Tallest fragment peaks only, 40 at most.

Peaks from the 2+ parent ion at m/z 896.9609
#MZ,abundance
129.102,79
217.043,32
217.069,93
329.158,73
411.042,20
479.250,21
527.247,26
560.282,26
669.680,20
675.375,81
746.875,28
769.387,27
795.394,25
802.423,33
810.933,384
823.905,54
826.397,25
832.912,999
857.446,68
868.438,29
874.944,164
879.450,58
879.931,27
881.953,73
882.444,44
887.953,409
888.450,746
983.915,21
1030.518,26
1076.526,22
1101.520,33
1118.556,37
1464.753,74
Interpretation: GDRGTISTSSRPVSTSGK
Conf.: 0.90
Chemical formula: C71H125N25O29 | Intensity explained: 54% | Backbone bonds with an ion: 7 of 17 | Organism: Mus musculus | Measured neutral mass: 1791.907 Da | Order not fixed by the main ion series: G4-R11, P12-V13, S14-S16
Interpreted peaks: 479.250: y5 | 675.375: y7 | 1464.753: y15 | 810.933: y16 2+ | 868.438: y17 2+ | 329.158: b3 | 1118.556: b11 | 795.394: b16 2+ | 823.905: b17 2+ | 129.102: y1-H2O | 802.423: y16-NH3 2+ | 1101.520: b11-NH3 | 887.953: p-H2O 2+ | 888.450: p-NH3 2+

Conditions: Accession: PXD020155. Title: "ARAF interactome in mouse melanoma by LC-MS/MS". The sample originates from Mus musculus. The sample: strain: NRAS-mutated mouse melanoma cells; material: cultured melanoma cells; medium: HAM F-12 with 10% fetal bovine serum; extract: anti-ARAF immunoprecipitation, on-bead tryptic digest. The enzyme used for digestion was trypsin. Fragmentation: HCD; instrument: Q Exactive HF-X.